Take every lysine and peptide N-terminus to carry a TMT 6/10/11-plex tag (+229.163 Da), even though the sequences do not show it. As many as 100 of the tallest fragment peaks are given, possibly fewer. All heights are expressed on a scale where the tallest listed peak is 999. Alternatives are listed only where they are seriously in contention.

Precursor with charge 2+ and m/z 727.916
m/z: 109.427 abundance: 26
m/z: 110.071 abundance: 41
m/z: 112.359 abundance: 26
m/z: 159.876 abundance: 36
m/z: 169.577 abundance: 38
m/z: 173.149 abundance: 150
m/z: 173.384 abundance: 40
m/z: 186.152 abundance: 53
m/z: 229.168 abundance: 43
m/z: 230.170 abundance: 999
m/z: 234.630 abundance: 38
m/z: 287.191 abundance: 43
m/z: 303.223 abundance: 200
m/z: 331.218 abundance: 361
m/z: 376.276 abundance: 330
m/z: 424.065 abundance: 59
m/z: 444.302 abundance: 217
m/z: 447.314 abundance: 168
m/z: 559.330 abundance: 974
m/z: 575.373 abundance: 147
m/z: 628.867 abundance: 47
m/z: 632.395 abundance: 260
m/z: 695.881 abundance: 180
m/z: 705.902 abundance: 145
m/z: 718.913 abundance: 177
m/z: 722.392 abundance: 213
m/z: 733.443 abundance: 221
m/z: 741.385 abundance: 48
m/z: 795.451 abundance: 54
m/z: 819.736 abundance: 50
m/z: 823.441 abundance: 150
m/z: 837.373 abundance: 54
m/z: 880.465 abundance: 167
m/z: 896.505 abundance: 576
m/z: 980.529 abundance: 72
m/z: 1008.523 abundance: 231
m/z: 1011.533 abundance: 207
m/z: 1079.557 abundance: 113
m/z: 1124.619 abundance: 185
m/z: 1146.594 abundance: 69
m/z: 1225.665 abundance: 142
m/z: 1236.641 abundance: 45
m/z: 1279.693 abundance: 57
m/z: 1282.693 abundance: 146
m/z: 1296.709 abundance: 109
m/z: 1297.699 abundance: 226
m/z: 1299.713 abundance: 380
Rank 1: TLDYTGQAK
Conf.: 99%
Modified residues: only the fixed ones
Explained intensity: 72%
Bonds covered: 8 of 8
Protein match: Syntaxin-11 (STX11, A0A8P0S6C4)
Position in protein: 252-260
Protein's organism: Canis lupus
Neutral mass: 1453.817 Da
Residues whose order the peaks leave open: none
Assigned peaks:
cleaved tag 230.170
a1 303.223
b1 331.218
y1 376.276
b2 444.302
y2 447.314
b3 559.330
y3 575.373
y4 632.395
parent-H2O++ 718.913
b4 722.392
y5 733.443
a5 795.451
b5 823.441
b6 880.465
y6 896.505
a7 980.529
b7 1008.523
y7 1011.533
b8 1079.557
y8 1124.619

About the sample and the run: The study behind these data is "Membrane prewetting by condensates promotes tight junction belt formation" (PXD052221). Material from Canis lupus familiaris was analysed. Experimental condition: strain: MDCK-II. Proteins were subjected to digestion with trypsin. The data come from Orbitrap Fusion Lumos.